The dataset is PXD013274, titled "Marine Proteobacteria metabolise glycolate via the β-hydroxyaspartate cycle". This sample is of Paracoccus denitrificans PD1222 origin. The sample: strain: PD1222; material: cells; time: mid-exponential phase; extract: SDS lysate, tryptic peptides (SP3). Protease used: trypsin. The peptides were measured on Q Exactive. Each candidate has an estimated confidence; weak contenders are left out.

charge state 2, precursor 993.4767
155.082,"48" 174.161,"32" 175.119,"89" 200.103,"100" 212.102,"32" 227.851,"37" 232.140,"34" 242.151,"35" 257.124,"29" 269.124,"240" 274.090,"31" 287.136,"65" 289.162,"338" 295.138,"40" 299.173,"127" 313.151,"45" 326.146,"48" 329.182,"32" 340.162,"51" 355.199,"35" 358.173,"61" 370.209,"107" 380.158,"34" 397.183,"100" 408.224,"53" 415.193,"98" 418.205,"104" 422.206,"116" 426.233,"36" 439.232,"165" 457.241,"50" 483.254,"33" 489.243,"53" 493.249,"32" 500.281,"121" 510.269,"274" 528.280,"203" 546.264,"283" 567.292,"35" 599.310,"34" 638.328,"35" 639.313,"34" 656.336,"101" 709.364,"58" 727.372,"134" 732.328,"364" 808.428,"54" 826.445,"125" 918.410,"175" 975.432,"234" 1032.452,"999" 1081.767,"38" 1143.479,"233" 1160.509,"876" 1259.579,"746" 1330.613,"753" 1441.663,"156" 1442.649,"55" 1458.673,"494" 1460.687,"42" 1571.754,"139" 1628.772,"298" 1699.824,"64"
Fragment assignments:
175.12: y1
232.14: y2
289.16: y3
418.21: y4
489.24: y5
546.26: y6
732.33: y8
918.41: y9
975.43: y10
1032.45: y11
1160.51: y12
1259.58: y13
1330.61: y14
1458.67: y15
1571.75: y16
1628.77: y17
1699.82: y18
200.10: b3
287.14: b4
358.17: b5
415.19: b6
528.28: b7
656.34: b8
727.37: b9
826.45: b10
1143.48: y12-NH3
1441.66: y15-NH3
269.12: b4-H2O
340.16: b5-H2O
397.18: b6-H2O
510.27: b7-H2O
638.33: b8-H2O
639.31: b8-NH3
709.36: b9-H2O
808.43: b10-H2O
500.28: a7
242.15: int LQ
299.17: int GLQ
329.18: int SAGL
370.21: int AGLQ
Matches: {"GAASAGLQAVQGGWGEGAEGGR": 0.99}
Modified residues: none
Molecular formula: C82H128N28O30
Calculated mass: 1984.9351 Da
Precursor error: +1.9 ppm
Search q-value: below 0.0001
Protein match: MOSC domain containing protein (Pden_0878, A1B0E5)
Location: 65-86
Species: Paracoccus denitrificans